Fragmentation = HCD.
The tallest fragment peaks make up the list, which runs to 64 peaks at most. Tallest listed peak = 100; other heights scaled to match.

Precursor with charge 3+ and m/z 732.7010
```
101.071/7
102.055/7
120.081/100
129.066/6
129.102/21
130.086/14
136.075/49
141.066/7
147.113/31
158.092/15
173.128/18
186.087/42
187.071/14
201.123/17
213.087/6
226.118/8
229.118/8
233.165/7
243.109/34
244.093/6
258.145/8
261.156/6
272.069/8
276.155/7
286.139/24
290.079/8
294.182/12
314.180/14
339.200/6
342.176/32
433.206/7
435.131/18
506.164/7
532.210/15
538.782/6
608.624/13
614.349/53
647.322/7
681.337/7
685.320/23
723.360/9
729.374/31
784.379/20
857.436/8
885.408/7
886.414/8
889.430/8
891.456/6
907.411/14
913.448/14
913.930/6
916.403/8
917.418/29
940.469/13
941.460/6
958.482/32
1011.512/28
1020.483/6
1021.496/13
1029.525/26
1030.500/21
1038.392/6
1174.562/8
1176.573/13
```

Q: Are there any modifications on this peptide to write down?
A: None to report.

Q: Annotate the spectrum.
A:
y1	147.113
y2	276.155
y5	614.349
y6	729.374
y7	857.436
y8	958.482
y9	1029.525
y10	1176.573
b2	186.087
b3	243.109
b4	342.176
b9	907.411
b10	1020.483
y1-H2O	129.102
y1-NH3	130.086
y2-H2O	258.145
y8-H2O	940.469
y8-NH3	941.460
y9-H2O	1011.512
a2	158.092
a4	314.180
int(AG)	129.066
int(DL-CO)	201.123
int(DP)	213.087
int(PQ)	226.118
int(DL)	229.118
int(QD)	244.093
int(PQI)	339.200
imm Q	101.071
imm E	102.055
imm F	120.081
imm Y	136.075

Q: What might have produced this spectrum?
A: {"NAGVVYTSDLFATQDPQIEK": "99%"}

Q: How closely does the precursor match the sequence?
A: +3.0 ppm, based on a calculated m/z of 732.6988.